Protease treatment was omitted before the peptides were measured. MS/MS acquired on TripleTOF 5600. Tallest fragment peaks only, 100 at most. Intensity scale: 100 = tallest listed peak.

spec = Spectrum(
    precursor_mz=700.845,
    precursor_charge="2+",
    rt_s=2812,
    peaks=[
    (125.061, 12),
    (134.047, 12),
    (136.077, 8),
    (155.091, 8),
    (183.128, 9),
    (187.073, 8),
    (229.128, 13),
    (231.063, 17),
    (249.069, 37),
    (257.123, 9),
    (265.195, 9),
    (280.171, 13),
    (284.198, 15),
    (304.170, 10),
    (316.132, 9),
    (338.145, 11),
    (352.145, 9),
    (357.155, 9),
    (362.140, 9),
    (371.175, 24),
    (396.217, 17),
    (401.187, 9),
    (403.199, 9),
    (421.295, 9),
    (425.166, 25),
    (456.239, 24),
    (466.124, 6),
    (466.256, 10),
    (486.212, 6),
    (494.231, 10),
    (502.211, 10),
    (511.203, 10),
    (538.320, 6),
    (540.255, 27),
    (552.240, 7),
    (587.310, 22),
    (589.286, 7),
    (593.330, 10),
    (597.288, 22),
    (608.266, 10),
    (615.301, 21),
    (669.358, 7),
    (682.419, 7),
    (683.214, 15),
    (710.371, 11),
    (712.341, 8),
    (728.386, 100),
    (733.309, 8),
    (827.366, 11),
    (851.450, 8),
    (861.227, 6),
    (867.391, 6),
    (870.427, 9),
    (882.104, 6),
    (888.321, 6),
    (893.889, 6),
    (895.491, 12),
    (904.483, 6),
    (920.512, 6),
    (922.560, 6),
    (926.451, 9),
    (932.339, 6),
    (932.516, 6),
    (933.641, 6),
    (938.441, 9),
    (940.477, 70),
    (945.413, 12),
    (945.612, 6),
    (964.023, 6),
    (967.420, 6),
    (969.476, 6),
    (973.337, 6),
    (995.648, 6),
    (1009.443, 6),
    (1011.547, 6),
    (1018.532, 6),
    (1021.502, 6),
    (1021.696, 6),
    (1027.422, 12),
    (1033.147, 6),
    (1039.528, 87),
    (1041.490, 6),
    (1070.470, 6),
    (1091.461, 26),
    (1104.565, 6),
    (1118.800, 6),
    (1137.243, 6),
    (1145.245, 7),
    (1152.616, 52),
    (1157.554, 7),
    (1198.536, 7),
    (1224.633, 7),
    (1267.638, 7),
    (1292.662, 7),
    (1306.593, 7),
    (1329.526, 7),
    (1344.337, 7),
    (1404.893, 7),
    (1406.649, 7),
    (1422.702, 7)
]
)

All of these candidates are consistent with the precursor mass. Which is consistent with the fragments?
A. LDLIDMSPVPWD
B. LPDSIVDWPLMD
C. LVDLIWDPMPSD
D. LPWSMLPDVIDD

Option D, LPWSMLPDVIDD. The b and y ions that match come to 2 for A, 3 for B, 2 for C and 8 for D.

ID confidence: 99%
Ion assignments:
mz,ion
134.047,y1
249.069,y2
615.301,b5
728.386,b6
940.477,b8
1039.528,b9
1152.616,b10
1267.638,b11
231.063,y2-H2O
466.256,b4-H2O
597.288,b5-H2O
710.371,b6-H2O
1021.502,b9-H2O
587.310,a5
1011.547,a9
371.175,int PWS
502.211,int PWSM